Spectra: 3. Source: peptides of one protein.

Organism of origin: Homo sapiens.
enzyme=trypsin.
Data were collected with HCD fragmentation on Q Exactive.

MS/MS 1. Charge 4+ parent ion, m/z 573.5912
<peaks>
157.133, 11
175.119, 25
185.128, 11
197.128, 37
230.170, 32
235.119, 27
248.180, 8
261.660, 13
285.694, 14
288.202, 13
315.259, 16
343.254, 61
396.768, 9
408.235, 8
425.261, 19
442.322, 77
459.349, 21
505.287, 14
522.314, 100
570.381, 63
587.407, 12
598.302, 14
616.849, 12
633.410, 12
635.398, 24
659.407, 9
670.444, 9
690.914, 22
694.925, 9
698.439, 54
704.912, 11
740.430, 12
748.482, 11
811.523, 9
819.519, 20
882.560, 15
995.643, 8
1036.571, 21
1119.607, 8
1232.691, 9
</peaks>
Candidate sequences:
  (+229.16)-IVQQIAILM(+15.99)GC(+57.02)AILPHLR: strong
Interpreted peaks: y_4 = 522.31, b_2 = 442.32, b_3 = 570.38, b_1 = 343.25, b_4 = 698.44, cleaved tag = 230.17, internal PH = 235.12, y_1 = 175.12, y_5 = 635.40, y_9 = 1036.57, y_7 = 819.52, y_3 = 425.26, a_1 = 315.26, b_6 = 882.56, y_4-NH3 = 505.29, y_2 = 288.20, y_4++ = 261.66, internal IA-CO = 157.13, internal IA = 185.13, y_6 = 748.48, a_4 = 670.44, y_11-CH4SO = 1232.69, b_5 = 811.52, b_7 = 995.64, y_3-NH3 = 408.24, y_10-CH4SO = 1119.61

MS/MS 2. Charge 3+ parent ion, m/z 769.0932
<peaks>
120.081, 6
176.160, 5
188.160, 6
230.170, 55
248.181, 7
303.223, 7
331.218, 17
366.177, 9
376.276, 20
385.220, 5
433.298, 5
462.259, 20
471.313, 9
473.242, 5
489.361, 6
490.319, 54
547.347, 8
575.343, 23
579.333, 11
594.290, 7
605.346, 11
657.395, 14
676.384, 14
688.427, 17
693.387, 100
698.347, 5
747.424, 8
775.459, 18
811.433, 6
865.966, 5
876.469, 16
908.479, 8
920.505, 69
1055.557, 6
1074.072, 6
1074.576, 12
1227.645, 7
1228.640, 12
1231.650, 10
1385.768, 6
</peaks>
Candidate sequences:
  (+229.16)-TMIISPERLDPFADGGK(+229.16): very strong
Interpreted peaks: b_10++ = 693.39, y_7 = 920.51, cleaved tag = 230.17, y_3 = 490.32, b_3 = 575.34, y_1 = 376.28, b_2 = 462.26, b_5 = 775.46, b_1 = 331.22, b_4 = 688.43, y_5 = 676.38, y_4 = 605.35, b_8++ = 579.33, a_3 = 547.35, b_14++ = 908.48, a_1 = 303.22, b_10 = 1385.77, F immonium = 120.08, y_2 = 433.30, internal LDPF = 473.24, internal RLD = 385.22, y_14++ = 865.97

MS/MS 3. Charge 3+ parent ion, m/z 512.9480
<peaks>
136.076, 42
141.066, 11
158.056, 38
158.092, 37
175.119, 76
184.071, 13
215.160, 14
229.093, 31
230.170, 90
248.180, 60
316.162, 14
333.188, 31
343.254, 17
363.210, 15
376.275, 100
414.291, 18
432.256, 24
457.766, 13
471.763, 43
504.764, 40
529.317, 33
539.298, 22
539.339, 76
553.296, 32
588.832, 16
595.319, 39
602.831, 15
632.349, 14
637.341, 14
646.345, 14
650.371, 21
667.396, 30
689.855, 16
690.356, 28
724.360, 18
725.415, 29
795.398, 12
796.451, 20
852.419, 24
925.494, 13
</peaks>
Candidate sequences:
  (+229.16)-IADRGAEYVSAR: very strong
Interpreted peaks: cleaved tag = 230.17, y_1 = 175.12, b_7++ = 471.76, Y immonium = 136.08, y_9++ = 504.76, y_5 = 595.32, y_1-NH3 = 158.09, b_3 = 529.32, b_8++ = 553.30, y_3 = 333.19, b_5-NH3 = 725.42, y_8 = 852.42, y_4 = 432.26, b_6-NH3 = 796.45, b_2 = 414.29, y_6 = 724.36, b_1 = 343.25, b_5-NH3++ = 363.21, b_9++ = 602.83, b_10++ = 646.35, b_10-H2O++ = 637.34, y_3-NH3 = 316.16, b_7-NH3 = 925.49, y_7 = 795.40

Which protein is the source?
Splicing factor 3B subunit 1 (SF3B1, O75533).

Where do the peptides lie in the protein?
TMIISPERLDPFADGGK (125-141), IVQQIAILMGCAILPHLR (667-684), IADRGAEYVSAR (1042-1053).

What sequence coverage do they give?
Covered residues: 47/1304 (4%).